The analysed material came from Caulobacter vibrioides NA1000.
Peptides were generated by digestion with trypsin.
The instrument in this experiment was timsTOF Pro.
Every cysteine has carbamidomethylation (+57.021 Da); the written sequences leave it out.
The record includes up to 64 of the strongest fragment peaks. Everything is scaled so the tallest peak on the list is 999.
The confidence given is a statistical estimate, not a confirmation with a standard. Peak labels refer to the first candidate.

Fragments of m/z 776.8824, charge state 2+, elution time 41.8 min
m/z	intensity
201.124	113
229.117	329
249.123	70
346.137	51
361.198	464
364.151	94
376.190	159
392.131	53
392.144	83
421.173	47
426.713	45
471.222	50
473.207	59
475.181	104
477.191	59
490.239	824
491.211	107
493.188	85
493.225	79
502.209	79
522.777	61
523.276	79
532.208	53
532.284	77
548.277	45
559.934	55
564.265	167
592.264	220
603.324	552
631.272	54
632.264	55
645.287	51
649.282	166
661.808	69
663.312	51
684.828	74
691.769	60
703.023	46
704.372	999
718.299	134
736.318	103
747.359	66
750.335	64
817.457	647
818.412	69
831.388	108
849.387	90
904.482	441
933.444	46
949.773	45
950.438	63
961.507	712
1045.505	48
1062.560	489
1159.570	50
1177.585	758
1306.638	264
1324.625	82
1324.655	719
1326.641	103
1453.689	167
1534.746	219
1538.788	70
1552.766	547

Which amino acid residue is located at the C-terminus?
Arginine (R).

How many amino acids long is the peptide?
Peptide length = 13 residues.

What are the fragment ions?
y2+ +WR	361.20
y3+ +E	490.24
y4+ +I	603.32
y5+ +T	704.37
y6+ +L	817.46
y7+ +S	904.48
y8+ +G	961.51
y9+ +T	1062.56
y10+ +D	1177.59
y11+ +F	1324.66
y12+ +E	1453.69
b2+ +VE	229.12
b3+ +F	376.19
b4+ +D	491.21
b5+ +T	592.26
b6+ +G	649.28
b7+ +S	736.32
b8+ +L	849.39
b9+ +T	950.44
y9-H2O++	522.78
y9-NH3++	523.28
y10-H2O+	1159.57
y11-H2O+	1306.64
b4-H2O+	473.21
b6-H2O+	631.27
b7-H2O+	718.30
b8-H2O+	831.39
b10-H2O+	1045.51
a2+	201.12
a5+	564.27
prec+	1552.77
int. FDT-H2O	346.14
int. FDT	364.15
int. EFD	392.14
int. FDTG	421.17

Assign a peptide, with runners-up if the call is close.
VEFDTGSLTIEWR
Est. probability: 0.99

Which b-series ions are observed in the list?
b2, b3, b4, b5, b6, b7, b8 and b9.

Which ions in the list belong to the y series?
y2, y3, y4, y5, y6, y7, y8, y9, y10, y11 and y12.

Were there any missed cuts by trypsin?
No site was missed.